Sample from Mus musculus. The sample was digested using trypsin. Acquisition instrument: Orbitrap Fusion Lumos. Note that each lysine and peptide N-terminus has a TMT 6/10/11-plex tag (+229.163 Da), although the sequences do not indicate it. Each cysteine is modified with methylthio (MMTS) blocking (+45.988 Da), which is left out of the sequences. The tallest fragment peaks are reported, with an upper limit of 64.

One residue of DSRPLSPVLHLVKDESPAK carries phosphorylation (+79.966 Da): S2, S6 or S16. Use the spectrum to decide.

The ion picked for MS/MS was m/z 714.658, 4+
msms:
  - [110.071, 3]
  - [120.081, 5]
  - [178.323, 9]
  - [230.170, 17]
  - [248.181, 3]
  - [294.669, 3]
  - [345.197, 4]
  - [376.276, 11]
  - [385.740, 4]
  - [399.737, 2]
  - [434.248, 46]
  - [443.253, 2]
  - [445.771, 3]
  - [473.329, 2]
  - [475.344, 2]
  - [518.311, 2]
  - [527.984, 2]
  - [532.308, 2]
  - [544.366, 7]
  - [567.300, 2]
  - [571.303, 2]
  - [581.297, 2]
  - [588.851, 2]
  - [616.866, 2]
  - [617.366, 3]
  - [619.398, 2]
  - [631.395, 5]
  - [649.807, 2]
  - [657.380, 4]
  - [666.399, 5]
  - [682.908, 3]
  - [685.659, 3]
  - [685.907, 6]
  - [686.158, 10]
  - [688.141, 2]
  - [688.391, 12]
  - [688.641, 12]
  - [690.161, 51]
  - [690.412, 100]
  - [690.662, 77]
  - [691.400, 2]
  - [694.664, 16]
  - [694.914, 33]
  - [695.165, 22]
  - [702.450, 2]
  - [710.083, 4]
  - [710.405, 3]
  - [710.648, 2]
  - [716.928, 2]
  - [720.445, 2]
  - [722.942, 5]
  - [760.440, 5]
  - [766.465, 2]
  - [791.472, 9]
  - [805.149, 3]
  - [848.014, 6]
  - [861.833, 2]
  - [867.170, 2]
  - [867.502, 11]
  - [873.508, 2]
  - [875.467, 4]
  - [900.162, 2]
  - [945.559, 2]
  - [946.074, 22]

Ion evidence (b3 2+ at 294.669 and b5 2+ at 399.737) fits S6, not S2. Compatible with y10 2+ at 791.472, y11 2+ at 848.014 and y13 2+ at 946.074: S6. Not compatible: S16. S6 is the site: DSRPLS[Phospho]PVLHLVKDESPAK.

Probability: 0.99
Assignments:
m/z 110.07: imm. H
m/z 230.17: whole tag
m/z 294.67: b3 2+
m/z 345.20: b1
m/z 376.28: y1
m/z 399.74: b5 2+
m/z 434.25: b6-H3PO4 2+
m/z 527.98: y10 3+
m/z 532.31: b8-H3PO4 2+
m/z 544.37: y3
m/z 571.30: b3-NH3
m/z 581.30: b8 2+
m/z 588.85: b9-H3PO4 2+
m/z 616.87: y7 2+
m/z 617.37: y7 2+ isotope
m/z 631.40: y4
m/z 657.38: b10-H3PO4 2+
m/z 666.40: y8 2+
m/z 690.16: p-H3PO4 4+
m/z 690.41: p-H3PO4 4+ isotope
m/z 690.66: p-H3PO4 4+ 2nd isotope
m/z 710.41: p-NH3 4+
m/z 722.94: y9 2+
m/z 760.44: y5
m/z 791.47: y10 2+
m/z 848.01: y11 2+
m/z 875.47: y6
m/z 946.07: y13 2+